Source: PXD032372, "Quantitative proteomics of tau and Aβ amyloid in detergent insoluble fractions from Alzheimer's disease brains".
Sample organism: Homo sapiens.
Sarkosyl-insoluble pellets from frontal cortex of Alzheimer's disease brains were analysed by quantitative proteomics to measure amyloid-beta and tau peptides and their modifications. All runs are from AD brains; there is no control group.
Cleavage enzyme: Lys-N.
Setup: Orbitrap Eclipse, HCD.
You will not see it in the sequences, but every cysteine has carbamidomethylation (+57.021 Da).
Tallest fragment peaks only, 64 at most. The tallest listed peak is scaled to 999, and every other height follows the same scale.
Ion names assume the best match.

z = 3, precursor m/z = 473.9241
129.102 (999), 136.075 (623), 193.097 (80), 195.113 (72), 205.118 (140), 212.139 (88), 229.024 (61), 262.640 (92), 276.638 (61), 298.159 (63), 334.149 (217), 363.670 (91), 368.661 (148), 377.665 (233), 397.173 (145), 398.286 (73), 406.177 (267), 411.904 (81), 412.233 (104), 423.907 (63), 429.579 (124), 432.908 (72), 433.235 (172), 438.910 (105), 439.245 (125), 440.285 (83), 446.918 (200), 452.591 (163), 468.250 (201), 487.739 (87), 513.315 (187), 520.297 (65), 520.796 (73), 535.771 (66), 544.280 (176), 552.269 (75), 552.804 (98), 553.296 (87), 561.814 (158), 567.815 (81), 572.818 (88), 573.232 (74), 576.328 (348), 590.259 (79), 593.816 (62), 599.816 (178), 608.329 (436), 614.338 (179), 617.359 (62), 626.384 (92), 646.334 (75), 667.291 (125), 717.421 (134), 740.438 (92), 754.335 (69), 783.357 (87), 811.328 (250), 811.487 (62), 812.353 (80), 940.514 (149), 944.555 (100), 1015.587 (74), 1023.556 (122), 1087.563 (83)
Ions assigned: {"y(2)": 205.118, "b(2)-CH4SO": 212.139, "RIK internal": 398.286, "p-CH4SO+++": 452.591, "p-NH3+++": 468.250, "b(8)++": 487.739, "DRIK internal": 513.315, "b(9)-NH3++": 535.771, "b(9)++": 544.280, "y(10)++": 572.818, "b(5)-NH3": 573.232, "b(5)": 590.259, "b(10)-NH3++": 599.816, "b(10)++": 608.329, "y(11)-CH4SO++": 614.338, "y(11)++": 646.334, "y(6)": 717.421, "y(8)": 944.555, "y(9)": 1015.587, "b(9)-CH4SO": 1023.556, "b(9)": 1087.563}
Interpretation: KM(ox)EANIDRIKVS (0.99)
Modified residues: oxidation on M2; Backbone bonds with an ion: 9 of 11; Protein match: Guanine nucleotide-binding protein G(I)/G(S)/G(O) subunit gamma-2 (GNG2, P59768); Residues whose order the peaks leave open: D7-R8, V11-S12